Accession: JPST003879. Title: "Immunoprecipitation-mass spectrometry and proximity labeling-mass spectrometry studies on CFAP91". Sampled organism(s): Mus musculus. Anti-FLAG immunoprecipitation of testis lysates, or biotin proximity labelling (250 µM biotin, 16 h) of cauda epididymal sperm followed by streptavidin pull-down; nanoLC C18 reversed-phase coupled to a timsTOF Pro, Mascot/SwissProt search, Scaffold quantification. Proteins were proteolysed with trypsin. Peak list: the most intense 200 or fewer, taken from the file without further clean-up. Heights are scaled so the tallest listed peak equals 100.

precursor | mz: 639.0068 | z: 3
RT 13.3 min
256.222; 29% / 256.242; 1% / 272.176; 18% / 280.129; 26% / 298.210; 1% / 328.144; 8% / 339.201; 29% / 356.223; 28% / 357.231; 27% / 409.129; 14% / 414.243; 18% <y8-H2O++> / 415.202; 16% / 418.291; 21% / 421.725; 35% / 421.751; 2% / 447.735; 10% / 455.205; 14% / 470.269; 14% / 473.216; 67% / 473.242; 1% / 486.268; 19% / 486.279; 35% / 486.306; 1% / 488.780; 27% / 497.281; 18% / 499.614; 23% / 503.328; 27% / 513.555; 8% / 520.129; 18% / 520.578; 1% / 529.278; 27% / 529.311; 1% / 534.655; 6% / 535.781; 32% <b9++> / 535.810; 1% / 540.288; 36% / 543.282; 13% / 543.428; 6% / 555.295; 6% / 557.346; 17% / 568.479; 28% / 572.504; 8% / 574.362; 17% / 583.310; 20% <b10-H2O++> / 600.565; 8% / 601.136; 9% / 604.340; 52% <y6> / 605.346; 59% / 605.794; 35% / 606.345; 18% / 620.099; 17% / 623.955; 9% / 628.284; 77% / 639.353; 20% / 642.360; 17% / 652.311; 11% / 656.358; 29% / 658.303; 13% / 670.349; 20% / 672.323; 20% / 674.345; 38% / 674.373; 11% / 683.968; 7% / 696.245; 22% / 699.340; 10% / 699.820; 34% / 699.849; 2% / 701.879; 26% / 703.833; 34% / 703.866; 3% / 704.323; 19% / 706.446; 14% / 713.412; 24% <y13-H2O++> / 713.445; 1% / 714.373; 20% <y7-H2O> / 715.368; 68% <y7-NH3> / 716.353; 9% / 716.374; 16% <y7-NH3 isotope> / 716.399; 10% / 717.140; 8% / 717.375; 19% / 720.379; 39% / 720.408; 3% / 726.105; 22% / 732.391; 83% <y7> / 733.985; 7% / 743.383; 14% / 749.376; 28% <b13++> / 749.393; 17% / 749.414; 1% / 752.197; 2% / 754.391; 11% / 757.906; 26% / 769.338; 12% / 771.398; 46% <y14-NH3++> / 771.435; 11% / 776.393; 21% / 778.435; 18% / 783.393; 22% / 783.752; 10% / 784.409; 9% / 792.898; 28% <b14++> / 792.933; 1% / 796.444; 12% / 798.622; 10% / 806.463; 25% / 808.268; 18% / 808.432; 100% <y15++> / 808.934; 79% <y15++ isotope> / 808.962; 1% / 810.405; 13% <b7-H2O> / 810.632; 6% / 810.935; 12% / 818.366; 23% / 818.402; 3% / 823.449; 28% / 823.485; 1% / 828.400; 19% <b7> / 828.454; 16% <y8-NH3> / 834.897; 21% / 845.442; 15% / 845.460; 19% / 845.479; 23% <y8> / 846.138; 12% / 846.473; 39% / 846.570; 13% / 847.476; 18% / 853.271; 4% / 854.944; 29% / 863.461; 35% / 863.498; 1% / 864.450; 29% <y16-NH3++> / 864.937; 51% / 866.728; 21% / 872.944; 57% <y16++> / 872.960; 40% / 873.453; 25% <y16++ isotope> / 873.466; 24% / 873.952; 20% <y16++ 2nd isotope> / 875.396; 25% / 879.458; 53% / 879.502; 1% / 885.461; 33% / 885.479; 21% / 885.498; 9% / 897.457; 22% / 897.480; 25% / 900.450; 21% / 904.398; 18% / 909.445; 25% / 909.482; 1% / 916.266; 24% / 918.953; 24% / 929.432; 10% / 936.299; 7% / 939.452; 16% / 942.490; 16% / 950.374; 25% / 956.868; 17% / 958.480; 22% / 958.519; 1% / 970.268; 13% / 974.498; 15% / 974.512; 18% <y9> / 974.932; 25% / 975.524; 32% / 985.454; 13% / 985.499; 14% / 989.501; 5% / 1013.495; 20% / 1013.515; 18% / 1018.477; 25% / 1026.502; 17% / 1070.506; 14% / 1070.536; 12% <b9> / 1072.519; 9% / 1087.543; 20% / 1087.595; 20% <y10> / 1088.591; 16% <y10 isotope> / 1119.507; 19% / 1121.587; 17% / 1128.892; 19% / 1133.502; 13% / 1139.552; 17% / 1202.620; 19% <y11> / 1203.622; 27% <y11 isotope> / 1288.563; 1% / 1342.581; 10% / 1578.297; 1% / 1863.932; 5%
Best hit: [+57.0215]-LEGDLKDLELQADSAIK - good, 90%
Modifications: carbamidomethylation on the N-terminus; Molecular formula: C82H139N21O31; Share of listed intensity explained: 25%; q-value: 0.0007; Source protein: Myosin-11 (Myh11, O08638); Taxon: Mus musculus; Neutral mass: 1913.999 Da; Order not fixed by the main ion series: G3-K6, A12-D13, A15-K17